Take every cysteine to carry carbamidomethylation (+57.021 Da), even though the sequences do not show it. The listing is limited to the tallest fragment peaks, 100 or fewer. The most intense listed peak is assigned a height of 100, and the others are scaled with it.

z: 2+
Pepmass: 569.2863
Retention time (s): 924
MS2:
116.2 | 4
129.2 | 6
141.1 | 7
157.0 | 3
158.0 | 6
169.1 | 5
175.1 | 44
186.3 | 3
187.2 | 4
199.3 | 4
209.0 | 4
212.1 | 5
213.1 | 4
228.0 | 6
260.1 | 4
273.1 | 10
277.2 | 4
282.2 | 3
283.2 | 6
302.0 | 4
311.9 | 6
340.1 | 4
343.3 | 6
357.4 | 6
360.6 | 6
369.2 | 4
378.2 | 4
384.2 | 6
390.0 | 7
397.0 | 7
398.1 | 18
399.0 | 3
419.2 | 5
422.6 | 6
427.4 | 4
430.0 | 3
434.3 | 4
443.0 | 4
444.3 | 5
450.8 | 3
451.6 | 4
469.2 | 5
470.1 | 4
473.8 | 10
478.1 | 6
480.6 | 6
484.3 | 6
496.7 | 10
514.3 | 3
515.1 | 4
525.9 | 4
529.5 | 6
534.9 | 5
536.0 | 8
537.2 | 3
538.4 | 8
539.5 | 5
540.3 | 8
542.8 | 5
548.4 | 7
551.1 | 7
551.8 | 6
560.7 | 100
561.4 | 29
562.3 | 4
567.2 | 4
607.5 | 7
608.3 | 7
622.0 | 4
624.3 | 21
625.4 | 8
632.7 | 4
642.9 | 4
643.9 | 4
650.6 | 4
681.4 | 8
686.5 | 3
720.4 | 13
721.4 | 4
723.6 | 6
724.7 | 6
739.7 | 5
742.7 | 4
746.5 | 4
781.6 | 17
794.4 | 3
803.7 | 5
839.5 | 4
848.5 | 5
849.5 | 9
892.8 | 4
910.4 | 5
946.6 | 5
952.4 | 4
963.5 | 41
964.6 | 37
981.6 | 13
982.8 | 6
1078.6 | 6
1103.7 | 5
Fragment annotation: {"175.1": "y1 +R", "781.6": "y6", "981.6": "y8 +AE", "357.4": "b3 +RAE", "444.3": "b4 +S", "607.5": "b5 +Y", "720.4": "b6 +L", "848.5": "b7 +Q", "963.5": "b8 +D", "273.1": "y2-NH3", "514.3": "y4-NH3", "427.4": "b4-NH3", "946.6": "b8-NH3", "129.2": "a1", "560.7": "prec-H2O++", "721.4": "b6 isotope", "982.8": "y8 isotope"}
Suggested sequence: RAESYLQDR, probability 99%
Calculated mass: 1136.5574 Da
Precursor error: +0.5 ppm
Intensity explained: 36%
Bond coverage: 7 of 8
Source protein: Formylmethanofuran dehydrogenase subunit A (Mext_1826, A0ABF7PFH0)
Protein positions: 511-519
Residues the ladder does not order: A2-E3

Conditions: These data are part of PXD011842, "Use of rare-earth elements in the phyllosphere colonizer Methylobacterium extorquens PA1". Species of origin: Methylorubrum extorquens PA1. Proteolytic enzyme: trypsin. For these measurements the instrument was Orbitrap Fusion and fragmentation was done by HCD. Fragments were measured at unit resolution, so match them within 0.5 m/z.